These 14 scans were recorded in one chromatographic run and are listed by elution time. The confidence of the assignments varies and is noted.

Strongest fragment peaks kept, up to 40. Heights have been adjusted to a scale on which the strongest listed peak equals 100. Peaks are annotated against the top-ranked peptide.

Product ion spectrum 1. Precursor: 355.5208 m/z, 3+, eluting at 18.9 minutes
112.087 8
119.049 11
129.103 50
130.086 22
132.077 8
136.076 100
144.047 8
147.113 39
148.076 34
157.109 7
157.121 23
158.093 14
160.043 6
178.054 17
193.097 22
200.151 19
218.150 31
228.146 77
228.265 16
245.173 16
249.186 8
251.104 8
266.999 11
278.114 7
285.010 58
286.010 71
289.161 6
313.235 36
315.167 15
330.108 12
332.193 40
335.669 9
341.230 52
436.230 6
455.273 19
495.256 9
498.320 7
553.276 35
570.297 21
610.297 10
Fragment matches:
  147.113 y1
  218.150 y2
  332.193 y3
  495.256 y4
  228.146 b2
  341.230 b3
  455.273 b4
  570.297 b5
  129.103 y1-H2O
  130.086 y1-NH3
  315.167 y3-NH3
  553.276 b5-NH3
  200.151 a2
  313.235 a3
  278.114 internal-YN
  112.087 R-NH3 immonium
  136.076 Y immonium
Match: RAINDYNAK
Est. probability: 0.99

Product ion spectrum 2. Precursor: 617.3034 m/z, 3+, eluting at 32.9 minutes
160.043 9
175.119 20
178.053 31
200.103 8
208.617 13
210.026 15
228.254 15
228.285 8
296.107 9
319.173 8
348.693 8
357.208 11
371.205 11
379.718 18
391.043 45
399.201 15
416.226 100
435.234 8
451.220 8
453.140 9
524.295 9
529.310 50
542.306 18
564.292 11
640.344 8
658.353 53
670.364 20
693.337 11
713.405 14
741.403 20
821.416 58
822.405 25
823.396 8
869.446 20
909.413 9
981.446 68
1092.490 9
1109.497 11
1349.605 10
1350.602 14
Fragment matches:
  175.119 y1
  319.173 y3
  416.226 y4
  208.617 y4^2
  529.310 y5
  658.353 y6
  821.416 y7
  981.446 y8
  1109.497 y9
  542.306 b4
  670.364 b5
  741.403 b6
  371.205 b6^2
  435.234 b7^2
  399.201 y4-NH3
  200.103 y4-NH3^2
  640.344 y6-H2O
  524.295 b4-H2O
  713.405 a6
Match: [Carbamidomethyl]-RKAEQAQC[Carbamidomethyl]YELPSGR
Est. probability: 0.70

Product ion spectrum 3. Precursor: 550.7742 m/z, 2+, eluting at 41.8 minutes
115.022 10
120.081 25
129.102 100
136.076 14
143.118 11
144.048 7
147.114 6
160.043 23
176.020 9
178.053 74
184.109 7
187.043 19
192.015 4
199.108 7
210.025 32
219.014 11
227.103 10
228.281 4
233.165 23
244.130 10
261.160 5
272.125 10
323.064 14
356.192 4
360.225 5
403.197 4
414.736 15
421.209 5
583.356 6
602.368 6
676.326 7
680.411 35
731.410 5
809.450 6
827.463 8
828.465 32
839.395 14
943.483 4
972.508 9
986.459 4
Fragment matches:
  147.114 y1
  676.326 y6
  839.395 y7
  986.459 y8
  261.160 b2
  129.102 y1-H2O
  233.165 a2
  120.081 F immonium
  136.076 Y immonium
Match: LFYSNAEQK via the M+1 peak
Est. probability: 0.75

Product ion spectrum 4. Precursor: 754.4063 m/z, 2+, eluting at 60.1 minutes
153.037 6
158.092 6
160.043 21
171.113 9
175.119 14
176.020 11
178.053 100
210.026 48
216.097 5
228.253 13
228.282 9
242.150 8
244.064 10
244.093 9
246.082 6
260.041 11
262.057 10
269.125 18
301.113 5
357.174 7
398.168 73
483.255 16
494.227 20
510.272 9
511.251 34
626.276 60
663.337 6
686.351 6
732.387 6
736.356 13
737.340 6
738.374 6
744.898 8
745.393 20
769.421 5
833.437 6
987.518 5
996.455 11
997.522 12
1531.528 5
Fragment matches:
  175.119 y1
  510.272 y4
  738.374 y6
  996.455 y8
  171.113 b2
  242.150 b3
  769.421 b7
  997.522 b9
  158.092 y1-NH3
  744.898 prec-H2O^2
  745.393 prec-NH3^2
Match: VAALREEVETFSR via the M+1 peak
Est. probability: 0.99

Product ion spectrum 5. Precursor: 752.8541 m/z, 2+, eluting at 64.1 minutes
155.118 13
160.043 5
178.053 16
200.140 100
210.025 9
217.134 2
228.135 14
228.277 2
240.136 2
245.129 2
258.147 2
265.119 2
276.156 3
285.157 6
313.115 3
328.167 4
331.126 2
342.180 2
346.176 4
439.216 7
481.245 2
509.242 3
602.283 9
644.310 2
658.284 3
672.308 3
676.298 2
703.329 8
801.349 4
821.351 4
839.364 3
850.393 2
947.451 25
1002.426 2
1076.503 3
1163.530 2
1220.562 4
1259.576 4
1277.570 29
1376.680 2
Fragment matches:
  276.156 y2
  439.216 y3
  602.283 y4
  703.329 y5
  850.393 y6
  947.451 y7
  1076.503 y8
  1163.530 y9
  1220.562 y10
  1277.570 y11
  228.135 b2
  285.157 b3
  342.180 b4
  258.147 y2-H2O
  1259.576 y11-H2O
  200.140 a2
  217.134 internal-PF-CO
  245.129 internal-PF
  265.119 internal-TY
  328.167 internal-PFT-H2O
  331.126 internal-GGSE
  346.176 internal-PFT
  509.242 internal-PFTY
  672.308 internal-PFTYY
  801.349 internal-PFTYYE
Match: [Carbamidomethyl]-AVGGSEPFTYYEK
Est. probability: 0.65

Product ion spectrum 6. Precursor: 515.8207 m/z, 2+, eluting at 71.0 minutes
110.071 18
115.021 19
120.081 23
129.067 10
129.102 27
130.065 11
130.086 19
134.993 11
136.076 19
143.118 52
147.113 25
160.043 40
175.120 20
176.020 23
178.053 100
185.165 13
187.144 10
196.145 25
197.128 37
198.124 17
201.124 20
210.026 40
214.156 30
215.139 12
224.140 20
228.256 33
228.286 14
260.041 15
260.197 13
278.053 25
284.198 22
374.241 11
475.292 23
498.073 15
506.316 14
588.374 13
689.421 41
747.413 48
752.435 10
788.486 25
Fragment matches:
  147.113 y1
  260.197 y2
  374.241 y3
  475.292 y4
  588.374 y5
  689.421 y6
  788.486 y7
  129.102 y1-H2O
  130.086 y1-NH3
  224.140 b2-H2O
  752.435 b7-H2O
  214.156 a2
  506.316 prec-H2O^2
Match: QLVTLTNLK via the M+1 peak
Est. probability: 0.99

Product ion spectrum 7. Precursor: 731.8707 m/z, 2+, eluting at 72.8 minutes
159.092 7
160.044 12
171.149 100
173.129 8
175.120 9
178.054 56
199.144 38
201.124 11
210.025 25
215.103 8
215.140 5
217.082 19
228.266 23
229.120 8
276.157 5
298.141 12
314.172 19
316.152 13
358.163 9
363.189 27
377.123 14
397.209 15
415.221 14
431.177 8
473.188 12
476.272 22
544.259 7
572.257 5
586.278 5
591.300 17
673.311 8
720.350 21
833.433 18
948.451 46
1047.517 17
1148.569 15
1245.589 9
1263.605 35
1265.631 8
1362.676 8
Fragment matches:
  276.157 y2
  363.189 y3
  476.272 y4
  591.300 y5
  720.350 y6
  833.433 y7
  948.451 y8
  1047.517 y9
  1148.569 y10
  1263.605 y11
  1362.676 y12
  199.144 b2
  314.172 b3
  415.221 b4
  1245.589 y11-H2O
  673.311 y12-NH3^2
  397.209 b4-H2O
  171.149 a2
  173.129 internal-TV-CO
  201.124 internal-TV
  215.103 internal-VD
  217.082 internal-DT
  229.120 internal-DI
  298.141 internal-VDT-H2O
  316.152 internal-VDT
  358.163 internal-DIE
  431.177 internal-DTVD
  473.188 internal-DIED
Match: VVDTVDIEDISEK via the M+1 peak
Est. probability: 0.99

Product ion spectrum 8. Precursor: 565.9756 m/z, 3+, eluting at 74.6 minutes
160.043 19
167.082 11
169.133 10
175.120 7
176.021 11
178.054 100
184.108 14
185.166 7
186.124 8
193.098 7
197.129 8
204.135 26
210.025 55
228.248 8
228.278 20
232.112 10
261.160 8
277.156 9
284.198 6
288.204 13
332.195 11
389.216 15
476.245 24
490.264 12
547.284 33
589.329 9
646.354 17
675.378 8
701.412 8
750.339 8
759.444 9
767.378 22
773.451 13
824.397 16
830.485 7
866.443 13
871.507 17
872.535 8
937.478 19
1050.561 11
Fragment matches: none
Match: no confident match

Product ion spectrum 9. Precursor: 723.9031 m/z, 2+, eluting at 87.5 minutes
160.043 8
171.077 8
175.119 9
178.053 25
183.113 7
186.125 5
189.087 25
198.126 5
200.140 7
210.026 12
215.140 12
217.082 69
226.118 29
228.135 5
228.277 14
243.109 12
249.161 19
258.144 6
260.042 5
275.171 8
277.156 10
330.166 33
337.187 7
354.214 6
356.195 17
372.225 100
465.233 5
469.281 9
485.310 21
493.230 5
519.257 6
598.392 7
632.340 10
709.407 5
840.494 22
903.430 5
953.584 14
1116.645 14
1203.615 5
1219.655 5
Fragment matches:
  275.171 y2
  372.225 y3
  485.310 y4
  598.392 y5
  840.494 y7
  953.584 y8
  1116.645 y9
  217.082 b2
  330.166 b3
  493.230 b4
  258.144 y2-NH3
  354.214 y3-H2O
  189.087 a2
  465.233 a4
  198.126 internal-PQ-CO
  200.140 internal-LN-CO
  226.118 internal-PQ
  228.135 internal-LN
  243.109 internal-NQ
  249.161 internal-IY-CO
  277.156 internal-IY
  356.195 internal-LNQ
  469.281 internal-LNQI
  519.257 internal-YLNQ
Match: SEIYLNQILPQK via the M+1 peak
Est. probability: 0.99

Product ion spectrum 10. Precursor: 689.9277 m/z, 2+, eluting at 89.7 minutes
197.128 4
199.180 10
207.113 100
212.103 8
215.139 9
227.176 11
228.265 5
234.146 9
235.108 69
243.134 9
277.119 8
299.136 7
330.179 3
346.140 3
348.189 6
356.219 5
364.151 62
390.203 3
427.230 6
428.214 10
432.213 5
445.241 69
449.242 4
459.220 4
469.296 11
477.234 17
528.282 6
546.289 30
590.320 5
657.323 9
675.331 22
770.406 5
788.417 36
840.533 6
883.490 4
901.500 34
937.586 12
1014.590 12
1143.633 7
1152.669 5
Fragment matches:
  840.533 y7
  937.586 y8
  469.296 y8^2
  1152.669 y10
  227.176 b2
  199.180 a2
Match: ILTNPPLITLQR
Est. probability: 0.40

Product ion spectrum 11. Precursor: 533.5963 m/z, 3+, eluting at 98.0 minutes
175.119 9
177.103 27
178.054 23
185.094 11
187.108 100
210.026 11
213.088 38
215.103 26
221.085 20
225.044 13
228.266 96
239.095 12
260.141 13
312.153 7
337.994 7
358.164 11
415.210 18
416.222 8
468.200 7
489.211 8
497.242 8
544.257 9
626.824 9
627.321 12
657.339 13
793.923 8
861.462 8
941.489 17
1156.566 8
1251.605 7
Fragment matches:
  415.210 y3
  544.257 y4
  657.339 y5
  941.489 y8
  626.824 y11^2
  215.103 b2
  260.141 y2-H2O
  187.108 a2
  312.153 internal-PDV
  627.321 y11^2 13C
Match: DVMPDVNAVLEHMK via the M+1 peak
Est. probability: 0.90

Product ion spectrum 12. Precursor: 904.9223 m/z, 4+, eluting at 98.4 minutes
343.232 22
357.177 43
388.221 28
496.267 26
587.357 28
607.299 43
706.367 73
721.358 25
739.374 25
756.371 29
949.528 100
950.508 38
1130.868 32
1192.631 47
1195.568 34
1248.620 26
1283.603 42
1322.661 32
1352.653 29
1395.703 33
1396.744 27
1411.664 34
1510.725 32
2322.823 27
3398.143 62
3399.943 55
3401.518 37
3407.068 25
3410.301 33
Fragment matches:
  343.232 y3
  587.357 y5
  949.528 y8
  1192.631 y10
  1352.653 y11
  357.177 b3
  756.371 b6
  1195.568 b11
  1395.703 b13
  1510.725 b14
  607.299 internal-PQHML
  706.367 internal-PQHMLV
Match: NLEENRPIGGDSLDQFNFC[Carbamidomethyl]GC[Carbamidomethyl]GWPQHMLVPK via the M+1 peak
Est. probability: 0.85

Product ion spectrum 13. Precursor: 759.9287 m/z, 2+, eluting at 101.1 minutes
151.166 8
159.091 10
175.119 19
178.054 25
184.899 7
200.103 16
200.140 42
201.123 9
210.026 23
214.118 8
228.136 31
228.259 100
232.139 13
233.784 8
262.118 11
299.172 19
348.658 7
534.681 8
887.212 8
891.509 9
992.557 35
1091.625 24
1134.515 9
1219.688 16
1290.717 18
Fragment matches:
  175.119 y1
  232.139 y2
  891.509 y8
  992.557 y9
  1091.625 y10
  1219.688 y11
  1290.717 y12
  228.136 b2
  299.172 b3
  200.140 a2
  200.103 internal-AQ
  201.123 internal-VT
Match: NIAQVTNTIFAIGR via the M+1 peak
Est. probability: 0.99

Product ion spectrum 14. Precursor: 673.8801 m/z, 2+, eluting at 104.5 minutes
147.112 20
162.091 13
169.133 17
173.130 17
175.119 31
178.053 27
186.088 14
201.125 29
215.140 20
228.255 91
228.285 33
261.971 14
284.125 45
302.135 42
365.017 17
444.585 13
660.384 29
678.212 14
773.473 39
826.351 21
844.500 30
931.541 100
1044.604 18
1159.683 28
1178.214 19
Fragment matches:
  175.119 y1
  660.384 y5
  773.473 y6
  844.500 y7
  931.541 y8
  302.135 b3
  284.125 b3-H2O
  173.130 internal-IS-CO
  201.125 internal-IS
Match: VSDISAIQLLMR via the M+1 peak
Est. probability: 0.99

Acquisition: Sample source (organism): Temnothorax nylanderi. Haemolymph in ammonium bicarbonate, reduced (DTT), alkylated (iodoacetamide), LysC/trypsin digested, C18 StageTip; nanoLC 50 cm C18, 90 min gradient, Orbitrap Exploris 480 Top20 DDA with HCD. The proteins were cleaved with trypsin. Fragmentation method: HCD.